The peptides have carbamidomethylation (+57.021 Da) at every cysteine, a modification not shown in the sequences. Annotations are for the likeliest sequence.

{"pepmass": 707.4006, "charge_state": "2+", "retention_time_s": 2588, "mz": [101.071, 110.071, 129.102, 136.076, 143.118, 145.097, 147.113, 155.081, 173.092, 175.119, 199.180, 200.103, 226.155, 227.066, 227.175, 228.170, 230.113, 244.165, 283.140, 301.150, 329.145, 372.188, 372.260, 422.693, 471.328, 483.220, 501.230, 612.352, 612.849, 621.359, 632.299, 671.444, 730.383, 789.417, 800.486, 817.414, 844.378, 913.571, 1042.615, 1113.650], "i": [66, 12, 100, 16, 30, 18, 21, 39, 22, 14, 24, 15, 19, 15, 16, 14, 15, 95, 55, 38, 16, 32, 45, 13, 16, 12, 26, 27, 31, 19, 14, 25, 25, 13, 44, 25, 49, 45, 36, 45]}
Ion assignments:
m/z 147.113: y1
m/z 244.165: y2
m/z 372.260: y3
m/z 471.328: y4
m/z 671.444: y6
m/z 800.486: y7
m/z 913.571: y8
m/z 1042.615: y9
m/z 1113.650: y10
m/z 621.359: y11++
m/z 173.092: b2
m/z 301.150: b3
m/z 372.188: b4
m/z 501.230: b5
m/z 129.102: y1-H2O
m/z 226.155: y2-H2O
m/z 612.352: y11-H2O++
m/z 612.849: y11-NH3++
m/z 155.081: b2-H2O
m/z 283.140: b3-H2O
m/z 483.220: b5-H2O
m/z 145.097: a2
m/z 200.103: QA internal
m/z 228.170: VK internal
m/z 230.113: TQ internal
m/z 329.145: QAE internal
m/z 101.071: imm(Q)
Best candidate: ATQAEIESIVKPK (prob. 0.99)
Formula: C62H108N16O21
Theoretical neutral mass: 1412.7875 Da
Share of listed intensity explained: 78%
Backbone bonds with an ion: 10 of 12
Protein: Reticulon-4 (RTN4, Q9NQC3)
Measured neutral mass: 1412.787 Da

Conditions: The biological material was derived from Homo sapiens. Experimental condition: method: strong cation exchange fractionation; extract: strong cation exchange peptide fraction; fraction: SCX fraction 4. For these spectra the fragmentation method was HCD.